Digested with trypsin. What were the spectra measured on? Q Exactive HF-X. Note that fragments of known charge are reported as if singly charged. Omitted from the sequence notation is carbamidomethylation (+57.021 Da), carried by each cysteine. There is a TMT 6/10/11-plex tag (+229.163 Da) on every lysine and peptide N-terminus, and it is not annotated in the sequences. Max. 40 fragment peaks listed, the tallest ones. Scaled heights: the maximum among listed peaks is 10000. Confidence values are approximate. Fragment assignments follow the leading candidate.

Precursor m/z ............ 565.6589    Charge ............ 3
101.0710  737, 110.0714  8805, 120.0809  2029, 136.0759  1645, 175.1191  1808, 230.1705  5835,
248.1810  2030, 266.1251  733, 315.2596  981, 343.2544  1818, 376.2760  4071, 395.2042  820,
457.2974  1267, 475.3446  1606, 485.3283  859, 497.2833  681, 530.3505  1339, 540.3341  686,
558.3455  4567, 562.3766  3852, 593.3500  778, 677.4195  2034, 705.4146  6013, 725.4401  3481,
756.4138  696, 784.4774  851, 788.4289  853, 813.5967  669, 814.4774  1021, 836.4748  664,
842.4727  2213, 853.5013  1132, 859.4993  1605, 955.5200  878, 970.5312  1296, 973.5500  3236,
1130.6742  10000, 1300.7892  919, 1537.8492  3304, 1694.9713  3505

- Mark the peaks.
  101.0710 imm. Q; 110.0714 imm. H; 120.0809 imm. F; 136.0759 imm. Y; 230.1705 tag ion; 266.1251 internal HQ; 315.2596 a1; 343.2544 b1; 376.2760 y1; 457.2974 b2; 475.3446 y2; 530.3505 a3; 540.3341 b3-18; 558.3455 b3; 562.3766 y3; 677.4195 a4; 705.4146 b4; 725.4401 y4; 814.4774 a5; 836.4748 y5-17; 842.4727 b5; 853.5013 y5; 970.5312 b6; 1694.9713 p

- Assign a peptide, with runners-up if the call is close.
  INTFHQYSVK
Match probability: 0.99
Next best: -